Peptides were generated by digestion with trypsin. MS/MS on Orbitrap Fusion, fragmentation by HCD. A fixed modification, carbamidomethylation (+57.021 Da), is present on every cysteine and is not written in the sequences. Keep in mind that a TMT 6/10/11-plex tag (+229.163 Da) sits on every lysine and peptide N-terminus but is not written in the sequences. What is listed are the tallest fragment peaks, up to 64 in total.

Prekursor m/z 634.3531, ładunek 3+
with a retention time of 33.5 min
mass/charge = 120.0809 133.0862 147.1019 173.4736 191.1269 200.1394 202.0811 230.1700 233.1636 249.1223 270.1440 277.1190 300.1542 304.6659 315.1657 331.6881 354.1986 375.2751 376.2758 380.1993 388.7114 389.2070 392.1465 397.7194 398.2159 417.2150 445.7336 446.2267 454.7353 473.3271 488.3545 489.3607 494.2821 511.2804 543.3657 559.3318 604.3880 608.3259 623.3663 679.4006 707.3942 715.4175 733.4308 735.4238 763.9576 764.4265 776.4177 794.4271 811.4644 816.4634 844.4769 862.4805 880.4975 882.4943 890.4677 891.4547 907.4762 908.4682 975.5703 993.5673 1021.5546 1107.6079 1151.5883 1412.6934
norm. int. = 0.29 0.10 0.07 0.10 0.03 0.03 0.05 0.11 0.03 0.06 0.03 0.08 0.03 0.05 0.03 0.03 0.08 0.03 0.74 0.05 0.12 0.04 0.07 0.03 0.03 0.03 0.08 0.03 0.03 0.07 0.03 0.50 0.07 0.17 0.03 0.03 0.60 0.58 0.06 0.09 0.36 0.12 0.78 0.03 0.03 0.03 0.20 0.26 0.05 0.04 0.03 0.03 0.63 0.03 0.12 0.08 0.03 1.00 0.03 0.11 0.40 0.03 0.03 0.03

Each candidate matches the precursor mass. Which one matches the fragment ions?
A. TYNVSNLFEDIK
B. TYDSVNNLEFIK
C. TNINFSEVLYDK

TYNVSNLFEDIK, choice A.

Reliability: almost certain
Interpreted peaks: b6+ (908.47); y4+ (733.43); y1+ (376.28); y5+ (880.50); y3+ (604.39); b3+ (608.33); y2+ (489.36); b7+ (1021.55); b4+ (707.39); imm(F) (120.08); b5+ (794.43); b5-H2O+ (776.42); y4-H2O+ (715.42); intact tag (230.17); a4+ (679.40); internal FE (277.12); b2+ (494.28); internal FED (392.15); internal FE-CO (249.12); internal SN (202.08); b10+ (1412.69); y5-H2O+ (862.48); b8-NH3+ (1151.59); y6-H2O+ (975.57); internal SNL (315.17)